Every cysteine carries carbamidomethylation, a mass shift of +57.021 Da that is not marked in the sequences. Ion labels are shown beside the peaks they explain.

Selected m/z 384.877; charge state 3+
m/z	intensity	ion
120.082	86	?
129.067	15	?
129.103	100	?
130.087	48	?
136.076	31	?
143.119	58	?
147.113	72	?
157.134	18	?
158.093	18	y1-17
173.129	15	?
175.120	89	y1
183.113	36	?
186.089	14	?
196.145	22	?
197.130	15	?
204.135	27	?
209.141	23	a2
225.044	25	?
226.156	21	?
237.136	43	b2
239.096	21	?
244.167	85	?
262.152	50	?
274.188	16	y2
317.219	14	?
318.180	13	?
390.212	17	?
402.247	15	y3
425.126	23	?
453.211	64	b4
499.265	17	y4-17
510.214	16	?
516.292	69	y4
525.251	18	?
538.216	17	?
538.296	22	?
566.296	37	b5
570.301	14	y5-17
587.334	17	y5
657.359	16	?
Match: HVTDLANQVR
Reliability: 0.99
Mods: none
Calculated mass: 1151.6047 Da
Bond coverage: 7 of 9
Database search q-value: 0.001
Residues the ladder does not order: H1-V2, T3-D4

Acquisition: Organism: Arabidopsis thaliana. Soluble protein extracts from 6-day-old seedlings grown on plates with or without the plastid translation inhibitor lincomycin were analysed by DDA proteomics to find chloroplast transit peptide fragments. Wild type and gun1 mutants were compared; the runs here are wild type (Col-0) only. Recorded for this sample: strain: Col-0; genotype: wild type; material: seedlings (cotyledons); treatment: none (no lincomycin); time: 6 days after sowing; extract: soluble protein fraction. The proteins were cleaved with trypsin. Run on Q Exactive.